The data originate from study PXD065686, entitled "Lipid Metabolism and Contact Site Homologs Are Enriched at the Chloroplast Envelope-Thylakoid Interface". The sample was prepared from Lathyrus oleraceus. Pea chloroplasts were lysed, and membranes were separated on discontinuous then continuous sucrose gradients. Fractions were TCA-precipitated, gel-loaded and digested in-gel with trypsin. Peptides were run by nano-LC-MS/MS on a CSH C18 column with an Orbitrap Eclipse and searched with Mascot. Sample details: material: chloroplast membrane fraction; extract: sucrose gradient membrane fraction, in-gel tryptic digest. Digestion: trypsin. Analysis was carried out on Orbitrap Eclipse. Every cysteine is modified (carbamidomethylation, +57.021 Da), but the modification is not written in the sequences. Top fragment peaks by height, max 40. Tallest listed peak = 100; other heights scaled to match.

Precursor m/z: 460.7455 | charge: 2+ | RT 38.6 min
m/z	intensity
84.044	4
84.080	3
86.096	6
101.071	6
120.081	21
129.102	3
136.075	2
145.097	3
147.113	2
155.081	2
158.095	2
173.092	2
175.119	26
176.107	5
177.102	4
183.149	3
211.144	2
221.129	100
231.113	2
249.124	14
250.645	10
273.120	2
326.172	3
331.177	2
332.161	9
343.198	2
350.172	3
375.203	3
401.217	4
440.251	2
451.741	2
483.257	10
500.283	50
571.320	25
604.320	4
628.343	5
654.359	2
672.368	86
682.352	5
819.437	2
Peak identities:
m/z 175.119: y1+ +R
m/z 500.283: y4+ +PLD
m/z 250.645: y4++
m/z 571.320: y5+ +A
m/z 672.368: y6+ +T
m/z 819.437: y7+ +F
m/z 249.124: b2+ +TF
m/z 350.172: b3+ +T
m/z 158.095: y1-NH3+
m/z 273.120: y2-NH3+
m/z 483.257: y4-NH3+
m/z 654.359: y6-H2O+
m/z 401.217: y7-H2O++
m/z 231.113: b2-H2O+
m/z 332.161: b3-H2O+
m/z 221.129: a2+
m/z 451.741: precursor-H2O++
m/z 145.097: internal-TA-CO
m/z 155.081: internal-TA-H2O
m/z 173.092: internal-TA
m/z 183.149: internal-PL-CO
m/z 211.144: internal-PL
m/z 326.172: internal-PLD
m/z 86.096: immonium L/I
m/z 120.081: immonium F
Ranked matches:
1) TFTAPLDR - 0.99
Mods: none
Elemental formula: C41H65N11O13
Theoretical neutral mass: 919.4763 Da
Precursor mass error: +0.1 ppm
Intensity explained: 88%
Bond coverage: 5 of 7
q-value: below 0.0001
Organism: Pisum sativum
Precursor neutral mass: 919.476 Da
Order taken from the database: P5-D7